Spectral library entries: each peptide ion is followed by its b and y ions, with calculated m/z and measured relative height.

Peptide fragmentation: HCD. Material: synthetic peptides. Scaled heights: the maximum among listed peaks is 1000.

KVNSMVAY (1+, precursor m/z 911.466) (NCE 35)
<peaks>
* 659.354 -> 1000 b6
* 560.286 -> 998 b5
* 342.214 -> 591 b3
* 730.392 -> 516 b7
* 429.246 -> 370 b4
* 228.171 -> 231 b2
* 253.118 -> 140 y2
* 182.081 -> 93 y1
* 352.187 -> 62 y3
* 570.259 -> 27 y5
* 483.227 -> 25 y4
</peaks>

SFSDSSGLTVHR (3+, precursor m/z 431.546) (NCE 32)
<peaks>
* 512.294 -> 1000 y4
* 682.399 -> 698 y6
* 769.432 -> 472 y7
* 175.119 -> 459 y1
* 856.464 -> 396 y8
* 312.178 -> 386 y2
* 411.246 -> 339 y3
* 235.108 -> 268 b2
* 625.378 -> 221 y5
* 428.735 -> 198 y8^2
* 385.219 -> 124 y7^2
* 529.765 -> 120 y10^2
* 313.193 -> 93 y5^2
* 341.703 -> 88 y6^2
* 971.490 -> 66 y9
* 486.249 -> 56 y9^2
* 256.651 -> 47 y4^2
* 206.127 -> 23 y3^2
</peaks>

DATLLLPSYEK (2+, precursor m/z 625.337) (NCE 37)
<peaks>
* 623.304 -> 1000 y5
* 288.119 -> 393 b3
* 736.388 -> 307 y6
* 187.071 -> 302 b2
* 439.219 -> 185 y3
* 849.472 -> 164 y7
* 526.251 -> 126 y4
* 276.155 -> 107 y2
* 401.203 -> 95 b4
* 147.113 -> 73 y1
* 962.556 -> 47 y8
* 514.287 -> 26 b5
* 312.155 -> 20 y5^2
* 1063.603 -> 13 y9
* 425.239 -> 11 y7^2
* 368.697 -> 2 y6^2
</peaks>

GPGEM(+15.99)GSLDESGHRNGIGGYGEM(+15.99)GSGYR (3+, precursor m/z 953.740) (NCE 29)
<peaks>
* 341.146 -> 1000 b4
* 1186.520 -> 964 y23^2
* 1000.437 -> 820 y19^2
* 155.081 -> 679 b2
* 1149.463 -> 658 y11
* 935.916 -> 649 y18^2
* 212.103 -> 638 b3
* 1057.951 -> 584 y20^2
* 488.181 -> 563 b5
* 1114.493 -> 469 y21^2
* 175.119 -> 447 y1
* 795.360 -> 425 y15^2
* 1158.009 -> 415 y22^2
* 892.400 -> 398 y17^2
* 855.879 -> 377 b17^2
* 745.319 -> 337 b8
* 713.804 -> 299 b14^2
</peaks>

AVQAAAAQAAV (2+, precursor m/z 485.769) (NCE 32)
<peaks>
* 583.320 -> 1000 b7
* 118.086 -> 949 y1
* 512.283 -> 949 b6
* 189.123 -> 912 y2
* 171.113 -> 789 b2
* 299.171 -> 702 b3
* 441.246 -> 638 b5
* 711.378 -> 535 b8
* 370.208 -> 521 b4
* 782.416 -> 407 b9
* 260.160 -> 192 y3
</peaks>

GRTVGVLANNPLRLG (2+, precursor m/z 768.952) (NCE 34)
<peaks>
* 982.543 -> 1000 b10
* 1123.658 -> 984 y11
* 674.894 -> 844 b13^2
* 967.568 -> 799 y9
* 854.484 -> 667 y8
* 214.130 -> 580 b2
* 555.361 -> 523 y5
* 868.500 -> 518 b9
* 1323.774 -> 457 y13
* 1222.727 -> 372 y12
* 783.447 -> 364 y7
* 491.775 -> 354 b10^2
* 1066.637 -> 297 y10
* 570.336 -> 252 b6
* 345.224 -> 251 y3
* 683.420 -> 219 b7
* 754.457 -> 199 b8
* 315.178 -> 189 b3
* 669.404 -> 167 y6
* 540.301 -> 141 b11^2
</peaks>

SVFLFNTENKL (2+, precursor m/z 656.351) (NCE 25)
<peaks>
* 865.441 -> 1000 y7
* 1125.594 -> 836 y9
* 334.176 -> 675 b3
* 563.301 -> 522 y9^2
* 978.525 -> 518 y8
* 187.108 -> 479 b2
* 718.373 -> 364 y6
* 447.260 -> 259 b4
* 604.330 -> 119 y5
* 374.240 -> 91 y3
* 594.329 -> 77 b5
* 260.197 -> 72 y2
* 503.282 -> 63 y4
* 132.102 -> 38 y1
* 809.419 -> 27 b7
* 489.766 -> 27 y8^2
* 708.372 -> 27 b6
* 433.224 -> 26 y7^2
* 1180.600 -> 21 b10
* 590.803 -> 20 b10^2
</peaks>

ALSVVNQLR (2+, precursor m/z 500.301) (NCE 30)
<peaks>
* 815.473 -> 1000 y7
* 629.373 -> 667 y5
* 185.128 -> 385 b2
* 530.305 -> 328 y4
* 728.441 -> 198 y6
* 272.160 -> 150 b3
* 175.119 -> 133 y1
* 288.203 -> 87 y2
* 416.262 -> 35 y3
* 371.229 -> 31 b4
* 408.240 -> 22 y7^2
* 315.190 -> 19 y5^2
</peaks>

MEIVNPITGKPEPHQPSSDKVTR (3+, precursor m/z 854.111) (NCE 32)
<peaks>
* 987.524 -> 1000 y18^2
* 261.090 -> 660 b2
* 374.174 -> 513 b3
* 889.474 -> 494 y8
* 1044.545 -> 455 y19^2
* 626.326 -> 274 y11^2
* 739.373 -> 268 y13^2
* 1477.739 -> 267 y13
* 882.455 -> 202 y16^2
* 1094.079 -> 190 y20^2
* 473.243 -> 171 b4
* 831.932 -> 153 y15^2
* 1251.644 -> 126 y11
* 503.330 -> 111 y4
* 1150.621 -> 109 y21^2
* 587.286 -> 90 b5
* 938.997 -> 82 y17^2
* 445.241 -> 62 y8^2
</peaks>

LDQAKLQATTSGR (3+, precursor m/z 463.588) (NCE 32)
<peaks>
* 833.448 -> 1000 y8
* 720.363 -> 902 y7
* 592.305 -> 876 y6
* 638.336 -> 674 y12^2
* 521.268 -> 616 y5
* 420.220 -> 525 y4
* 481.275 -> 342 y9^2
* 516.793 -> 334 y10^2
* 229.118 -> 320 b2
* 319.172 -> 258 y3
* 961.543 -> 232 y9
* 580.823 -> 170 y11^2
* 556.309 -> 158 b5
* 1032.580 -> 123 y10
* 357.177 -> 82 b3
* 175.119 -> 81 y1
* 232.140 -> 75 y2
* 428.214 -> 56 b4
* 669.393 -> 43 b6
* 797.452 -> 37 b7
* 868.489 -> 15 b8
* 210.614 -> 9 y4^2
* 261.138 -> 8 y5^2
</peaks>

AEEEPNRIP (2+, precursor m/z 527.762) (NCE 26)
<peaks>
* 596.352 -> 1000 y5
* 201.087 -> 545 b2
* 854.437 -> 435 y7
* 116.071 -> 409 y1
* 939.453 -> 359 b8
* 725.394 -> 230 y6
* 330.130 -> 189 b3
* 413.688 -> 181 b7^2
* 298.679 -> 179 y5^2
* 459.172 -> 149 b4
* 826.369 -> 131 b7
* 470.230 -> 77 b8^2
</peaks>